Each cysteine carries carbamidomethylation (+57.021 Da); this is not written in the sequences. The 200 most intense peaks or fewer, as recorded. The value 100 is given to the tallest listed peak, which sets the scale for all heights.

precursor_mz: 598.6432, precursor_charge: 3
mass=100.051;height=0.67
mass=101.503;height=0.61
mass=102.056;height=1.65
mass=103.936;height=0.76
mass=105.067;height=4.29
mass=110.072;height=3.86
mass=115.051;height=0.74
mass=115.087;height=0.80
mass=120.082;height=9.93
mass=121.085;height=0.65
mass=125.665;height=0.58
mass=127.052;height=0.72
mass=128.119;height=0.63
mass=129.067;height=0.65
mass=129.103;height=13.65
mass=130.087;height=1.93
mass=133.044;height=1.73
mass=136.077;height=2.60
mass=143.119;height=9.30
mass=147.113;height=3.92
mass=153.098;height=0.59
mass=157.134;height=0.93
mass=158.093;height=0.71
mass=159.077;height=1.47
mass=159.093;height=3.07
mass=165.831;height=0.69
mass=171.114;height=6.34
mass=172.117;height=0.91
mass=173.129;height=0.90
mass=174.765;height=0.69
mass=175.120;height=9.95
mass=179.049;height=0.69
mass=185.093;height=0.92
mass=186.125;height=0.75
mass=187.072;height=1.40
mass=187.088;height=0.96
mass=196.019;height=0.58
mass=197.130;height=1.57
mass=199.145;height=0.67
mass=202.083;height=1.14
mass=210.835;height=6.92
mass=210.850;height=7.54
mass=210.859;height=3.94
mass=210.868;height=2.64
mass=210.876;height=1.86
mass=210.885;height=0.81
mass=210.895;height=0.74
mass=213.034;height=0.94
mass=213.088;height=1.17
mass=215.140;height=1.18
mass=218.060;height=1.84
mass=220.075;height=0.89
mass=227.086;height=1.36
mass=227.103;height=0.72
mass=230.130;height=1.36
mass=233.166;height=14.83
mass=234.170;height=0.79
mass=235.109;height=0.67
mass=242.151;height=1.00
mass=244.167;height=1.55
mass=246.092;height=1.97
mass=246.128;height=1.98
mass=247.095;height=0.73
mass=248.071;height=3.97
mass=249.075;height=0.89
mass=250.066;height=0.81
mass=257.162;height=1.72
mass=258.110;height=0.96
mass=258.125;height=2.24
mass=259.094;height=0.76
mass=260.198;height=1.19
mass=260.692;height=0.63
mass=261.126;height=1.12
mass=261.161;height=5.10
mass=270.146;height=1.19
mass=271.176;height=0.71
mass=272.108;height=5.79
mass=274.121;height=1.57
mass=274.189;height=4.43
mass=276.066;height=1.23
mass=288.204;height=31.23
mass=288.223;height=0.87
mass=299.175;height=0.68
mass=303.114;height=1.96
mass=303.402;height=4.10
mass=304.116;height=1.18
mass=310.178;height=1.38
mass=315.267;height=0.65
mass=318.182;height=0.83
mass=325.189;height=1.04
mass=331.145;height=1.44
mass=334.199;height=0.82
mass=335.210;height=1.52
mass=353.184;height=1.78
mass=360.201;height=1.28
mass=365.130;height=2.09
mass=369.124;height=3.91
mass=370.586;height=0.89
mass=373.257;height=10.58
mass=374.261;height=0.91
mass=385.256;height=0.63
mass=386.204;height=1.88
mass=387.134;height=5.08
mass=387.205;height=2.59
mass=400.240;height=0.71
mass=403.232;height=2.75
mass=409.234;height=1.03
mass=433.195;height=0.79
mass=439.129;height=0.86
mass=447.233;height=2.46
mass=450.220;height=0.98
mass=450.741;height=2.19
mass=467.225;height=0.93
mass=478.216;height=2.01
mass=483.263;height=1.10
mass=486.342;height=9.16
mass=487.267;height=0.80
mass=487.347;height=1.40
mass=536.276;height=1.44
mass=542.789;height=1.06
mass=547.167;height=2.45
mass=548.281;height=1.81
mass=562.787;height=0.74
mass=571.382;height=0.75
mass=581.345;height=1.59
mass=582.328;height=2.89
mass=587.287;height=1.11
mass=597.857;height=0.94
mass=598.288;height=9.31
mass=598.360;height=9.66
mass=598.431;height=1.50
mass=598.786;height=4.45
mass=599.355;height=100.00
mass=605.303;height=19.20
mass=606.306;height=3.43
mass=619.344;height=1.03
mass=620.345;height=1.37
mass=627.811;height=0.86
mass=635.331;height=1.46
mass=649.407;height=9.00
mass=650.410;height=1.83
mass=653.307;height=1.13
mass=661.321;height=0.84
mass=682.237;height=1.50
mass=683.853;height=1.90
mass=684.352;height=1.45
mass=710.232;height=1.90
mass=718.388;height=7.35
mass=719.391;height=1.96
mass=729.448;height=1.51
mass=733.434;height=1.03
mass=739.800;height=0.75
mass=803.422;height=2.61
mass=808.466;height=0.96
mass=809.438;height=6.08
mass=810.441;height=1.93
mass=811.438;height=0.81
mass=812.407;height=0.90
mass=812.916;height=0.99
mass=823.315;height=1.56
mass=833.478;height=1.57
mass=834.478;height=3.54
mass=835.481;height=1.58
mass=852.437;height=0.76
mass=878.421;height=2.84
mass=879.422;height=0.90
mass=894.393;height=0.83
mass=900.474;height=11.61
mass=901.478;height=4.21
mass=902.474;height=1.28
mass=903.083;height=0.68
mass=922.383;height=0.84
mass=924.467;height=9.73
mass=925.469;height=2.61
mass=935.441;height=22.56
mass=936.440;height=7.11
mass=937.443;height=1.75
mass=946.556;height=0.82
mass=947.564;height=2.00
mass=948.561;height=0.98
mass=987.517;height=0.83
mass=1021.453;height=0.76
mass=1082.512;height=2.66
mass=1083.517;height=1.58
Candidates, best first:
1. AVAWLESHPPAPEHPR: 0.90
Formula: C82H120N24O22 | Monoisotopic mass: 1792.9009 Da | Bond coverage: 9 of 15 | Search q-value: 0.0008
Marked peaks: y1 = 175.120, y3 = 409.234, y5 = 635.331, y7 = 803.422, y8 = 900.474, y8^2+ = 450.741, y10^2+ = 562.787, y12^2+ = 683.853, y14^2+ = 812.407, b2 = 171.114, b3 = 242.151, y1-17 = 158.093, y4-17^2+ = 261.126, a2 = 143.119, imm E = 102.056, imm H = 110.072, imm W = 159.093, b2 isotope = 172.117, y12^2+ isotope = 684.352, y14^2+ isotope = 812.916, y8 isotope = 901.478, y8 2nd isotope = 902.474

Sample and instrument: Sample organism: Drosophila melanogaster. Digestion was done with trypsin. Fragmentation was carried out by HCD.